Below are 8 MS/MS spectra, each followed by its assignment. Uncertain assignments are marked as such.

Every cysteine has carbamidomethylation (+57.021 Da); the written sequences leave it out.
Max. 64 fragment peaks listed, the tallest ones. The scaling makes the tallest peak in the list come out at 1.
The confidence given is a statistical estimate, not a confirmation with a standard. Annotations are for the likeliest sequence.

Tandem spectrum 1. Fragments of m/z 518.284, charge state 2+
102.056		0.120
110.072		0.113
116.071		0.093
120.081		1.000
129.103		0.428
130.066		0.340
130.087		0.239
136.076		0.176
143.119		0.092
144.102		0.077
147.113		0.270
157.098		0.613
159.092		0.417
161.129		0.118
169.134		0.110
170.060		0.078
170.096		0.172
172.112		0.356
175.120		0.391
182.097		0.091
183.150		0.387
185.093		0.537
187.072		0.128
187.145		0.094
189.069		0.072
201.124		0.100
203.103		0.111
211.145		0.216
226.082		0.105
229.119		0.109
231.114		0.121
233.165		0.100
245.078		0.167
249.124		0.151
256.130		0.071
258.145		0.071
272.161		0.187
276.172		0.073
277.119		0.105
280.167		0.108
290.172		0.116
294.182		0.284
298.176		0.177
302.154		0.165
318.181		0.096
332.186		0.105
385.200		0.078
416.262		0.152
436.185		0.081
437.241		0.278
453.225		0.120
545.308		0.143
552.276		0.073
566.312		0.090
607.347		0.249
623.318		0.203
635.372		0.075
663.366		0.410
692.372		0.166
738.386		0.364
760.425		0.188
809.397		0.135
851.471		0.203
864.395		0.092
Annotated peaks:
147.113: y1
290.172: y2
437.241: y3
607.347: y5
738.386: y6
851.471: y7
185.093: b2
298.176: b3
129.103: y1-H2O
130.087: y1-NH3
272.161: y2-H2O
280.167: b3-H2O
157.098: a2
302.154: LMG internal
318.181: GIF internal
120.081: immonium F
Peptide: SPLMGIFE[Methyl]K
ID confidence: highly likely
Also possible: none in contention
Backbone bonds with an ion: 6 of 8

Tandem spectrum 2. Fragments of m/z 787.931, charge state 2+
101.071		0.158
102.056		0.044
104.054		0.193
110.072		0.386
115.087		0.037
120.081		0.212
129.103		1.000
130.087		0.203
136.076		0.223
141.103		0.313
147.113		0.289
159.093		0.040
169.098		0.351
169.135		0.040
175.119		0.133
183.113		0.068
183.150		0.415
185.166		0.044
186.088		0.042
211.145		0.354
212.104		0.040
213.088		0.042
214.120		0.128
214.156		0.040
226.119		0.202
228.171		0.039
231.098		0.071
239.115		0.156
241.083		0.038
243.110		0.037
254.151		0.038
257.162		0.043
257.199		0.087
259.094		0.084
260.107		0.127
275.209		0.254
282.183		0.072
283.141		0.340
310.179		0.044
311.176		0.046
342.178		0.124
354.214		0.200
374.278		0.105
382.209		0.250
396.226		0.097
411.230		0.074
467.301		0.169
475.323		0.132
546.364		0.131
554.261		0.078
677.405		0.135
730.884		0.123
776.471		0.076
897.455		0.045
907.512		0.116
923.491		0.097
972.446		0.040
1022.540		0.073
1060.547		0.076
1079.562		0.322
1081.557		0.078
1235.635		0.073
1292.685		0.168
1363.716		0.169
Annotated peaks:
147.113: y1
275.209: y2
374.278: y3
475.323: y4
546.364: y5
677.405: y6
776.471: y7
907.512: y8
1022.540: y9
1079.562: y10
1292.685: y13
1363.716: y14
730.884: y15++
211.145: b2
282.183: b3
396.226: b5
897.455: b10
129.103: y1-H2O
130.087: y1-NH3
257.199: y2-H2O
183.150: a2
186.088: AGG internal
214.120: GGV internal
226.119: PAG internal
283.141: PAGG internal
382.209: PAGGV internal
104.054: immonium M
Peptide: LPAGGVGDMVMATVKK picked at isotope +1
ID confidence: almost certain
Also possible: none in contention
Backbone bonds with an ion: 14 of 15

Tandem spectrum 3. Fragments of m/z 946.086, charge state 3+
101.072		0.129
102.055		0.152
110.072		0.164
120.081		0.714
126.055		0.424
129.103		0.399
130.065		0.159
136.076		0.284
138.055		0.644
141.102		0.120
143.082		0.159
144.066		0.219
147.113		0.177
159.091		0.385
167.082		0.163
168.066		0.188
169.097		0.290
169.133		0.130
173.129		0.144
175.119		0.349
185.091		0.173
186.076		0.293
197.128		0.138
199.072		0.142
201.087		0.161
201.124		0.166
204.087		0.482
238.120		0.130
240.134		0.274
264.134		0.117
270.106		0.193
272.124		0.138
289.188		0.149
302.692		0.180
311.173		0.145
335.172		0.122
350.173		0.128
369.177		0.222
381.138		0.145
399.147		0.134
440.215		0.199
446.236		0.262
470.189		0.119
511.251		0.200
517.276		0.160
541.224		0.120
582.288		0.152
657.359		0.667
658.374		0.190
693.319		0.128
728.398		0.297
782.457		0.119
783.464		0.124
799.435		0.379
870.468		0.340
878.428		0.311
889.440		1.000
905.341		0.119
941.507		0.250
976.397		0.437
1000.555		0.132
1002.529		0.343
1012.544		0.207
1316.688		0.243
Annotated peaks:
147.113: y1
289.188: y3
657.359: y7
728.398: y8
799.435: y9
870.468: y10
941.507: y11
1012.544: y12
129.103: y1-H2O
201.124: y2-NH3
240.134: AAP internal
272.124: AAE internal
311.173: AAAP internal
369.177: PAAE internal
440.215: PAAEA internal
511.251: PAAEAA internal
102.055: immonium E
120.081: immonium F
136.076: immonium Y
159.091: immonium W
Peptide: WT[Phospho]EGYKDFSAAAESEAAAAAAPAAEAAK picked at isotope +1
ID confidence: about even
Also possible: WTEGY[Phospho]KDFSAAAESEAAAAAAPAAEAAK picked at isotope +1 [less likely]; WTEGYKDFS[Phospho]AAAESEAAAAAAPAAEAAK picked at isotope +1 [less likely]; WTEGYKDFSAAAES[Phospho]EAAAAAAPAAEAAK picked at isotope +1 [less likely]
Localization is not certain.

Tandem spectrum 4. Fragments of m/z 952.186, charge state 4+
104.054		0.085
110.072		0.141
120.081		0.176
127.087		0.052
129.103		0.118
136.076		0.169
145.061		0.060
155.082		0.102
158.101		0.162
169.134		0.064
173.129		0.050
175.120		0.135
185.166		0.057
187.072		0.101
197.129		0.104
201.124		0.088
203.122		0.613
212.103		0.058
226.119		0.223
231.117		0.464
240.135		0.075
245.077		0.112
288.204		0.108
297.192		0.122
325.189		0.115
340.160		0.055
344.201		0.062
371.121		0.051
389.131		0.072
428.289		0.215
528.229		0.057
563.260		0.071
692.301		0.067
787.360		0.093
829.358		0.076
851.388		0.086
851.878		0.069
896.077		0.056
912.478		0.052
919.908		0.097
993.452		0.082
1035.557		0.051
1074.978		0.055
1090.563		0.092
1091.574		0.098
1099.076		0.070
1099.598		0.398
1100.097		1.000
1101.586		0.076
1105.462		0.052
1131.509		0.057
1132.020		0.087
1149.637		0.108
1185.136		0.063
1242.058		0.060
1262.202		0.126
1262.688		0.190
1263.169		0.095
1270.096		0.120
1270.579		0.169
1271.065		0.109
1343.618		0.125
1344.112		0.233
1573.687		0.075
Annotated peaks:
175.120: y1
563.260: y4
692.301: y5
829.358: y6
1105.462: y8
1573.687: y12
787.360: y12++
851.388: y14++
919.908: y15++
993.452: y16++
1074.978: y17++
1131.509: y18++
1270.096: y21++
1343.618: y22++
896.077: y22+++
231.117: b2
344.201: b3
203.122: a2
226.119: GAP internal
340.160: GAPN internal
389.131: EGSD internal
104.054: immonium M
110.072: immonium H
120.081: immonium F
136.076: immonium Y
1132.020: y18++ isotope
1344.112: y22++ isotope
Peptide: MVLSGEGSDEIFGGYLYFHGAPNKEEFHEECVR picked at isotope +2
ID confidence: highly likely
Also possible: none in contention
Backbone bonds with an ion: 15 of 32

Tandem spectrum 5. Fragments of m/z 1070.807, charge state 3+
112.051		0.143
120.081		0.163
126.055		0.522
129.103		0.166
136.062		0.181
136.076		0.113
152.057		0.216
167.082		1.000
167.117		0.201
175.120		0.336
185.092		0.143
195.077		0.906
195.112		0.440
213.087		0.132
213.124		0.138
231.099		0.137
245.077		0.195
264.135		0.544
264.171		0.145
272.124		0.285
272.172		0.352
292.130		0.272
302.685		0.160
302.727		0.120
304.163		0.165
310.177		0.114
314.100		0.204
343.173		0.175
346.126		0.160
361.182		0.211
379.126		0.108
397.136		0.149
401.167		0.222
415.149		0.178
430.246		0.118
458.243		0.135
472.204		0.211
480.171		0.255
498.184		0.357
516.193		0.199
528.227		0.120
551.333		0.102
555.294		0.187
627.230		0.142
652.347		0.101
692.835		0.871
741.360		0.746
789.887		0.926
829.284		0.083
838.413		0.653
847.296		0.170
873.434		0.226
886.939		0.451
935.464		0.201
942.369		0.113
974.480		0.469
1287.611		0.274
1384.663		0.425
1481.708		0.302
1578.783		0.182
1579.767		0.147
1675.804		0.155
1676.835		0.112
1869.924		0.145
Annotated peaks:
175.120: y1
304.163: y2
873.434: y7
974.480: y8
1287.611: y11
1384.663: y12
692.835: y12++
1481.708: y13
741.360: y13++
1578.783: y14
789.887: y14++
1675.804: y15
838.413: y15++
886.939: y16++
1869.924: y17
935.464: y17++
245.077: b2
314.100: b3-H2O
415.149: b4-H2O
516.193: b5-H2O
847.296: b8-H2O
167.117: PP-CO internal
195.112: PP internal
213.087: TE-H2O internal
231.099: TE internal
346.126: TED internal
Peptide: EDSTTEDSIPS[Phospho]PPPPPPPPTDTPLTEEER picked at isotope +2
ID confidence: about even
Also possible: EDSTTEDS[Phospho]IPSPPPPPPPPTDTPLTEEER picked at isotope +2 [less likely]; EDS[Phospho]TTEDSIPSPPPPPPPPTDTPLTEEER picked at isotope +2 [less likely]
Localization is not certain.

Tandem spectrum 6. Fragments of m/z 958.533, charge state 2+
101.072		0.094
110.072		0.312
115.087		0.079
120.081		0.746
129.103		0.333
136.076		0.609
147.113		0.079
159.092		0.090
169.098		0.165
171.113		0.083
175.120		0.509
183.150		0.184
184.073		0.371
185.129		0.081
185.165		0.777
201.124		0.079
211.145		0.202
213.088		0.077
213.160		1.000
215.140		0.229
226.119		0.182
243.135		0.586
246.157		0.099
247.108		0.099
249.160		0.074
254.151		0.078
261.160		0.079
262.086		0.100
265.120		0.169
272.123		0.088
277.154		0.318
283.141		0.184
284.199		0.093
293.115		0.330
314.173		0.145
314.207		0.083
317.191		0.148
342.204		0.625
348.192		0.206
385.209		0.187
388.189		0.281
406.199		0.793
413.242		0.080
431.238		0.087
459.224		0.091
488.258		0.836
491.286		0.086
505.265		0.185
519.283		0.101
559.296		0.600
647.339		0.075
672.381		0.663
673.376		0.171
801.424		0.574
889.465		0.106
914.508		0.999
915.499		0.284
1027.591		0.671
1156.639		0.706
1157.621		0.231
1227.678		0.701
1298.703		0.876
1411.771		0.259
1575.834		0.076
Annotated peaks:
175.120: y1
246.157: y2
317.191: y3
431.238: y4
488.258: y5
559.296: y6
672.381: y7
801.424: y8
914.508: y9
1027.591: y10
1156.639: y11
1227.678: y12
1298.703: y13
213.160: b2
342.204: b3
505.265: b4
889.465: b8
185.165: a2
314.207: a3
185.129: LA internal
215.140: LE-CO internal
243.135: LE internal
249.160: YL-CO internal
265.120: EY-CO internal
272.123: AAE internal
277.154: YL internal
293.115: EY internal
314.173: AEI internal
348.192: YLA internal
385.209: LAAE internal
388.189: LEY-H2O internal
406.199: LEY internal
519.283: LEYL internal
136.076: immonium Y
Peptide: VLEYLAAEILELAGNAAR
ID confidence: almost certain
Also possible: none in contention
Backbone bonds with an ion: 16 of 17
Peptide ends: one end was not made by the enzyme

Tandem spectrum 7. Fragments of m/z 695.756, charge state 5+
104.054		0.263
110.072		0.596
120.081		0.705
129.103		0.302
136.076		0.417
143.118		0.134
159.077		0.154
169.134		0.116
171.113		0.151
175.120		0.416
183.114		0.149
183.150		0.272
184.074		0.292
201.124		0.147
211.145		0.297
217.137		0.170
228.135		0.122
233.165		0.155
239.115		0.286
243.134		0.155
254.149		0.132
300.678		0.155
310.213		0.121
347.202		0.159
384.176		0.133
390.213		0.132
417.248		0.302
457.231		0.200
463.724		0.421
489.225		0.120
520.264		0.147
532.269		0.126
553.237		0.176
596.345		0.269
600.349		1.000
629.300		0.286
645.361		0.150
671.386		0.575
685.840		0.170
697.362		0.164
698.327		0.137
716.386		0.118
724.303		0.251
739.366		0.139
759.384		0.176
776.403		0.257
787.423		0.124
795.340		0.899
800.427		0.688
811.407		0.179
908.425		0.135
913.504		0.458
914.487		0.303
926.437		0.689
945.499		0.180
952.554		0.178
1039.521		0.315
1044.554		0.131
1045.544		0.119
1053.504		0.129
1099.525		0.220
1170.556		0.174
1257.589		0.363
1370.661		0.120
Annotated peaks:
175.120: y1
417.248: y3
532.269: y4
645.361: y5
776.403: y6
457.231: y7++
1099.525: y9
1257.589: y11
629.300: y11++
1370.661: y12
685.840: y12++
759.384: y13++
553.237: b6
724.303: b9
795.340: b10
908.425: b11
489.225: b12-H2O++
310.213: PIV internal
104.054: immonium M
110.072: immonium H
120.081: immonium F
Peptide: TDGHAAGGGAISAVAATHTPIVFIGTGEHMLDLER picked at isotope +2
ID confidence: highly likely
Also possible: none in contention
Backbone bonds with an ion: 14 of 34

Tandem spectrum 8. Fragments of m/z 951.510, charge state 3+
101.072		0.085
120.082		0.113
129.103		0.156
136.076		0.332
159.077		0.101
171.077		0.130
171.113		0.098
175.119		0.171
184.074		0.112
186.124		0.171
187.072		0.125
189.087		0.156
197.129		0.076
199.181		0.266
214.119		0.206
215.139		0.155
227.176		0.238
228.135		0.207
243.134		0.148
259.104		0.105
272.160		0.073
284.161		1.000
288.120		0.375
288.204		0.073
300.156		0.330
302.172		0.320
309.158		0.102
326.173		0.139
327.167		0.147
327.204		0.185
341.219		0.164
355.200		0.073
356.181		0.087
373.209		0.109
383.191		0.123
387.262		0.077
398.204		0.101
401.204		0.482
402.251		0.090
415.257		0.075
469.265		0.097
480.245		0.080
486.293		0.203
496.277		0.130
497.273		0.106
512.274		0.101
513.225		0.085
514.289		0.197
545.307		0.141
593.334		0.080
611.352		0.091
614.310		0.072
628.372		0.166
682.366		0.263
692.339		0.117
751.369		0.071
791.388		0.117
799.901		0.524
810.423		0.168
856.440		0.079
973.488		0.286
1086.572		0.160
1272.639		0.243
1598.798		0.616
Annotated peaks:
175.119: y1
288.204: y2
402.251: y3
545.307: y4
682.366: y5
810.423: y6
973.488: y7
1086.572: y8
1272.639: y10
751.369: y12++
1598.798: y13
799.901: y13++
856.440: y14++
189.087: b2
302.172: b3
415.257: b4
628.372: b6
692.339: y11-NH3++
791.388: y13-NH3++
171.077: b2-H2O
284.161: b3-H2O
512.274: b5-NH3
387.262: a4
159.077: TG internal
186.124: NV-CO internal
187.072: GE internal
197.129: TL-H2O internal
199.181: LI-CO internal
214.119: NV internal
215.139: TL internal
227.176: LI internal
228.135: IN internal
243.134: EL internal
272.160: LTG internal
288.120: TGE internal
300.156: GEL internal
309.158: PTQ-H2O internal
327.167: PTQ internal
327.204: INV internal
341.219: LIN internal
401.204: LTGE internal
101.072: immonium Q
136.076: immonium Y
Peptide: STLINVLTGELIPTQGEIYQHE[Methyl]NIR
ID confidence: highly likely
Also possible: none in contention
Backbone bonds with an ion: 16 of 24

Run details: The biological source of the sample is Neurospora crassa. The study asks how Neurospora crassa changes protein phosphorylation in the first minutes after sensing plant cell wall-related sugars. Sucrose-grown wild-type mycelium was starved briefly, then shifted for 2 min to D-galacturonic acid plus L-rhamnose, D-glucose, D-xylose, cellobiose or glucomannodextrins, or kept for 1 h without carbon, with 4 biological replicates. Global proteome and IMAC-enriched phosphoproteome were measured label-free. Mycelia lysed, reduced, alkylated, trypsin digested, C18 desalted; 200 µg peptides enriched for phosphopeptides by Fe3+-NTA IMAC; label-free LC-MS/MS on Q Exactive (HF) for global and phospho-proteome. Proteins were digested with trypsin.